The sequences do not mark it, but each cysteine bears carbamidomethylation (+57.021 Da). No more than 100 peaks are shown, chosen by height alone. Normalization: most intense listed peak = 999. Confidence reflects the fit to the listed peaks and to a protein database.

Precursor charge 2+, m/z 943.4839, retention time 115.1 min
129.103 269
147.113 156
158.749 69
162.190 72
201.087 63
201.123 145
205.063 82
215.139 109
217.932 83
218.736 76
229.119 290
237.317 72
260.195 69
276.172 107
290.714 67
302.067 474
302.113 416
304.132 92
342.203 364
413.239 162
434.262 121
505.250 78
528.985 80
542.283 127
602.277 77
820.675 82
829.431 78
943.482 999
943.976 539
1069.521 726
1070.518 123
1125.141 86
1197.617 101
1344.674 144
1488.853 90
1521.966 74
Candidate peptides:
1. DILAEFKPFFEDSSIK (0.99)
Mods: none; Theoretical neutral mass: 1884.9509 Da; Backbone bonds with an ion: 9 of 15
Annotation: 147.113 [y(1)], 260.195 [y(2)], 434.262 [y(4)], 1069.521 [y(9)], 1197.617 [y(10)], 1344.674 [y(11)], 829.431 [y(14)²⁺], 229.119 [b(2)], 342.203 [b(3)], 413.239 [b(4)], 542.283 [b(5)], 129.103 [y(1)-H2O], 201.123 [a(2)], 943.482 [precursor²⁺], 201.087 [int AE], 276.172 [int FK], 943.976 [precursor²⁺ M+1], 1070.518 [y(9) M+1]

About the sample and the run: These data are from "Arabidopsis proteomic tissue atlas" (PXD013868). The analysed material came from Arabidopsis thaliana. Recorded for this sample: strain: Columbia-0; genotype: wild type. Protein cleavage by trypsin. Note that the data were acquired on Q Exactive HF with HCD fragmentation.